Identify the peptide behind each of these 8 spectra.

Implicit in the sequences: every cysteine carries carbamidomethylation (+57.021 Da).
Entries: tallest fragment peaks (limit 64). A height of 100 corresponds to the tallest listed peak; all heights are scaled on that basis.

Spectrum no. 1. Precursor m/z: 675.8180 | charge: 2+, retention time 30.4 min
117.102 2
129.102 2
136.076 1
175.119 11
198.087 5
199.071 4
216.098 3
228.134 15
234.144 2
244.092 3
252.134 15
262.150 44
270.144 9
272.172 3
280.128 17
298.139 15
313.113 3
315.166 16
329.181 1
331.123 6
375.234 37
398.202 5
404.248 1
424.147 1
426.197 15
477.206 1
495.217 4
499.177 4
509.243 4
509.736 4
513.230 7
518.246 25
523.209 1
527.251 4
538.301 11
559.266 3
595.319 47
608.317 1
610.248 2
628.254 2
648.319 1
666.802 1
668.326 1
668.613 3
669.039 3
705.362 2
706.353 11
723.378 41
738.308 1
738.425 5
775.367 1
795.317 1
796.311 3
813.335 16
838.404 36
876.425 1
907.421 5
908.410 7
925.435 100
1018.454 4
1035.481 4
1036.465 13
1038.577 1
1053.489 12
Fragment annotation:
mz,ion
175.119,y1
262.150,y2
375.234,y3
538.301,y4
595.319,y5
723.378,y6
838.404,y7
925.435,y8
1053.489,y9
527.251,y9(2+)
199.071,b2
298.139,b3
426.197,b4
513.230,b5
628.254,b6
813.335,b8
705.362,y6-18
706.353,y6-17
907.421,y8-18
908.410,y8-17
1035.481,y9-18
1036.465,y9-17
518.246,y9-18(2+)
280.128,b3-18
495.217,b5-18
610.248,b6-18
738.308,b7-18
796.311,b8-17
270.144,a3
398.202,a4
198.087,int. QS-18
216.098,int. QS
228.134,int. VQ
244.092,int. DQ
313.113,int. QSD-18
315.166,int. SVQ
331.123,int. QSD
136.076,imm Y
Candidates:
1. (-17.03)-QSVQSDQGYISR (0.99)
Elemental formula: C56H87N17O22
Backbone bonds with an ion: 10 of 11
Residues the ladder does not order: Q1-S2

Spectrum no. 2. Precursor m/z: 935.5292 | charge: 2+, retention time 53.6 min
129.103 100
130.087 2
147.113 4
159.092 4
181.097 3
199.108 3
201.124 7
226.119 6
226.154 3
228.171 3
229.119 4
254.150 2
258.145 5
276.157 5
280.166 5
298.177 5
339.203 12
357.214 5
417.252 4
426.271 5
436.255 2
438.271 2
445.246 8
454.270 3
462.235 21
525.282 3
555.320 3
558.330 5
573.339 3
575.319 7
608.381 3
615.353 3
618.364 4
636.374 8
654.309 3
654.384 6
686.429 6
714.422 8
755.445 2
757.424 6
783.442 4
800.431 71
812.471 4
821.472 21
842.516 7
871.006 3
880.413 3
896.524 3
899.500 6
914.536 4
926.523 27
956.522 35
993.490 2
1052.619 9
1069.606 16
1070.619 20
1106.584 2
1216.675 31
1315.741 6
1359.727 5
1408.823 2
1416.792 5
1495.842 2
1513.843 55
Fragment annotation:
mz,ion
147.113,y1
276.157,y2
462.235,y3
575.319,y4
800.431,y6
899.500,y7
956.522,y8
1069.606,y9
1216.675,y10
1315.741,y11
1416.792,y12
1513.843,y13
757.424,y13(2+)
821.472,y14(2+)
871.006,y15(2+)
229.119,b2
357.214,b3
454.270,b4
555.320,b5
654.384,b6
914.536,b8
1070.619,b10
1408.823,b13
129.103,y1-18
130.087,y1-17
258.145,y2-18
1495.842,y13-18
812.471,y14-18(2+)
339.203,b3-18
436.255,b4-18
636.374,b6-18
783.442,b7-18
896.524,b8-18
1052.619,b10-18
201.124,a2
426.271,a4
926.523,parent-18(2+)
181.097,int. PT-18
199.108,int. PT
226.119,int. PQ
226.154,int. KP
228.171,int. VK
254.150,int. GVP
280.166,int. PTV-18
298.177,int. PTV
417.252,int. VFIG
438.271,int. VPQI
445.246,int. PTVF
525.282,int. PQIW
558.330,int. PTVFI
615.353,int. PTVFIG
159.092,imm W
Candidates:
1. EVKPTVFIGVPQIWEK (0.99)
Elemental formula: C90H140N20O23
Backbone bonds with an ion: 14 of 15
Residues the ladder does not order: P11-Q12

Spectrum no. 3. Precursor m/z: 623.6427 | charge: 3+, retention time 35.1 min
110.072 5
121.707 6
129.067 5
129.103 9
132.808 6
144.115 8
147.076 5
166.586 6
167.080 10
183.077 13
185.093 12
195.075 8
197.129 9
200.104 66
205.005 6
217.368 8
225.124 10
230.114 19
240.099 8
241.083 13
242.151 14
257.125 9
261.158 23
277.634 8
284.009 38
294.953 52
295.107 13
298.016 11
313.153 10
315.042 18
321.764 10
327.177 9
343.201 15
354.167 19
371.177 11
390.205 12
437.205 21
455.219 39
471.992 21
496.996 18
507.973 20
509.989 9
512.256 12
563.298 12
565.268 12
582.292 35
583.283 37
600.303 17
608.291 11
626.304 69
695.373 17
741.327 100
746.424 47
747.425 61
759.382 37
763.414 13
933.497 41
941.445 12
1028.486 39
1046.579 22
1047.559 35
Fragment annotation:
mz,ion
261.158,y3
512.256,y6
626.304,y8
741.327,y9
941.445,y11
1028.486,y12
600.303,b5
129.103,y1-18
240.099,b2-18
241.083,b2-17
354.167,b3-17
455.219,b4-17
582.292,b5-18
583.283,b5-17
695.373,b6-18
230.114,a2
343.201,a3
110.072,imm H
Candidates:
1. QELTQIQSSLN(+0.98)GGGGHGGK (0.90)
Elemental formula: C76H125N25O30
Backbone bonds with an ion: 7 of 18
Residues the ladder does not order: Q1-Q5, I6-Q7, S9-L10, G14-H16, G17-K19

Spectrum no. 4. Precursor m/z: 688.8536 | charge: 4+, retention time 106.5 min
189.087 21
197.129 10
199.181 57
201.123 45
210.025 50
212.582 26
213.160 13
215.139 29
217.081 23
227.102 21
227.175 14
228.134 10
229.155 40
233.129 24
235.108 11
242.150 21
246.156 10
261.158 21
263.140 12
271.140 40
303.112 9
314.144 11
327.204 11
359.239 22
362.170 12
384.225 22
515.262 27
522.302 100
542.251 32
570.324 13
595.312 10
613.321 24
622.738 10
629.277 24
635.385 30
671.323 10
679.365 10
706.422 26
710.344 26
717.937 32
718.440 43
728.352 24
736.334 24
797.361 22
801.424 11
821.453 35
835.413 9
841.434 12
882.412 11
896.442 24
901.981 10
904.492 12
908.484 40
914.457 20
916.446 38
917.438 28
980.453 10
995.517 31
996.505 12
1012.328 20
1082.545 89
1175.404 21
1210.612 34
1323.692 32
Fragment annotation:
mz,ion
246.156,y2
359.239,y3
522.302,y4
635.385,y5
706.422,y6
821.453,y7
908.484,y8
995.517,y9
1082.545,y10
1210.612,y11
1323.692,y12
613.321,b6
728.352,b7
914.457,b9
595.312,b6-18
710.344,b7-18
797.361,b8-18
896.442,b9-18
271.140,int. GNV
303.112,int. MGN
327.204,int. NVL
384.225,int. GNVL
629.277,int. PETVDS
Candidates:
1. VSPETVDSVIMGNVLQSSSDAIYLAR at M+1 (0.90)
Elemental formula: C118H195N31O42S
Backbone bonds with an ion: 14 of 25
Residues the ladder does not order: V1-V6, S8-V9, I10-V14, A25-R26

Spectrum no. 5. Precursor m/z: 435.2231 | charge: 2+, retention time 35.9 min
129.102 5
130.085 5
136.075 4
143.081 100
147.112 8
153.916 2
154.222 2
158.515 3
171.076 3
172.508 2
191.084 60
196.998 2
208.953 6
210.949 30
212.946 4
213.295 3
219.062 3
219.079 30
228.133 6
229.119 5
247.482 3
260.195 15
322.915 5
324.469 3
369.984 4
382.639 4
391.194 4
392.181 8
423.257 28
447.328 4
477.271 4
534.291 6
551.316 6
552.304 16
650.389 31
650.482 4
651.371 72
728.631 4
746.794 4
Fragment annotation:
mz,ion
147.112,y1
260.195,y2
423.257,y3
552.304,y4
651.371,y5
219.079,b2
129.102,y1-18
130.085,y1-17
534.291,y4-18
191.084,a2
229.119,int. VQ(+0.98)
392.181,int. VQ(+0.98)Y
136.075,imm Y
Candidates:
1. SMVQ(+0.98)YLK (0.99)
Elemental formula: C39H64N8O12S
Backbone bonds with an ion: 5 of 6
Residues the ladder does not order: S1-M2

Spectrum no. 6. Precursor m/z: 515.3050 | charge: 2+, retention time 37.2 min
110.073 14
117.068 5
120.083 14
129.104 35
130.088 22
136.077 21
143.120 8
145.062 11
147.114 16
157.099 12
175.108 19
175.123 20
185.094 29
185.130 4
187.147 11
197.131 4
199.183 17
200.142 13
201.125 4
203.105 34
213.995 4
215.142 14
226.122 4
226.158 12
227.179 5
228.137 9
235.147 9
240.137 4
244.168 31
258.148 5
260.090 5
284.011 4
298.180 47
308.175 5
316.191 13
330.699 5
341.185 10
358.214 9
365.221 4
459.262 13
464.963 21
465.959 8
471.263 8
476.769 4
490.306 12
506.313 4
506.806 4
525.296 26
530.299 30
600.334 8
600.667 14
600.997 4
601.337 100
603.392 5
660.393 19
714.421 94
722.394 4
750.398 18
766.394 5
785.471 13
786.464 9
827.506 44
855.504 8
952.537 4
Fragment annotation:
mz,ion
147.114,y1
244.168,y2
358.214,y3
459.262,y4
530.299,y5
601.337,y6
714.421,y7
827.506,y8
203.105,b2
316.191,b3
129.104,y1-18
130.088,y1-17
226.158,y2-18
341.185,y3-17
185.094,b2-18
298.180,b3-18
175.108,a2
185.130,int. LA
187.147,int. TI-28
197.131,int. TI-18
199.183,int. IL-28
215.142,int. TI
227.179,int. IL
Candidates:
1. TTILAATNPK (0.99)
Elemental formula: C45H80N12O15
Backbone bonds with an ion: 8 of 9
Residues the ladder does not order: none

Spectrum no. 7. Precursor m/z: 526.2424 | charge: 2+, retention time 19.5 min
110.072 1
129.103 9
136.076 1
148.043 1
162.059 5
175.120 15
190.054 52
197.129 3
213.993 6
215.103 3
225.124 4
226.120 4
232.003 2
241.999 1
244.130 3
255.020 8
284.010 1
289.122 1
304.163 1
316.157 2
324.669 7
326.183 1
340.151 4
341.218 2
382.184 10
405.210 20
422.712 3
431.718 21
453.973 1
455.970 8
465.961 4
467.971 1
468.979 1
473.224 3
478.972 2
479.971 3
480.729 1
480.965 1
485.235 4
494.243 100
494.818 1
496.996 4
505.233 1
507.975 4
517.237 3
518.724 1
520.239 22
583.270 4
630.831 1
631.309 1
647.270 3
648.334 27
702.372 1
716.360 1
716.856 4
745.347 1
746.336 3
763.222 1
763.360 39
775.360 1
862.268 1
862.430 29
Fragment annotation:
mz,ion
175.120,y1
304.163,y2
405.210,y3
520.239,y4
648.334,y5
324.669,y5(2+)
763.360,y6
382.184,y6(2+)
862.430,y7
431.718,y7(2+)
190.054,b1
289.122,b2
647.270,b5
631.309,y5-17
316.157,y5-17(2+)
745.347,y6-18
746.336,y6-17
422.712,y7-18(2+)
225.124,b2-64
340.151,b3-64
583.270,b5-64
162.059,a1
494.243,parent-64(2+)
517.237,parent-18(2+)
215.103,int. VD
244.130,int. DK
Candidates:
1. (+42.01)-M(+15.99)VDKDTER (0.99)
Elemental formula: C41H70N12O18S
Backbone bonds with an ion: 7 of 7
Residues the ladder does not order: none

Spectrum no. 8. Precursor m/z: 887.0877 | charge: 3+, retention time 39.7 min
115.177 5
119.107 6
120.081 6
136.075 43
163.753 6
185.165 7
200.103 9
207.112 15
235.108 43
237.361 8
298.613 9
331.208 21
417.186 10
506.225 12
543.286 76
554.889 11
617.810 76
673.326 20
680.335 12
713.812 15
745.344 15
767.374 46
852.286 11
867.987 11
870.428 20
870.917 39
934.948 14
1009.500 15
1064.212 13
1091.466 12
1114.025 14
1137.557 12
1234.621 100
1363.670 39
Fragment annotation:
mz,ion
331.208,y3
543.286,y5
680.335,y6
767.374,y7
1009.500,y9
1137.557,y10
1234.621,y11
617.810,y11(2+)
1363.670,y12
870.428,y15(2+)
934.948,y16(2+)
235.108,b2
673.326,y12-18(2+)
207.112,a2
200.103,int. AQ
506.225,int. EYNV
136.075,imm Y
Candidates:
1. YAAQENLEYNVEPQEISHPDVGR at M+1 (0.90)
Elemental formula: C115H172N32O41
Backbone bonds with an ion: 11 of 22
Residues the ladder does not order: Y1-A2, A3-L7, Y9-V11, E15-I16, P19-D20, V21-R23

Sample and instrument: Sample: Homo sapiens. Digestion enzyme: trypsin. Frag. method: HCD.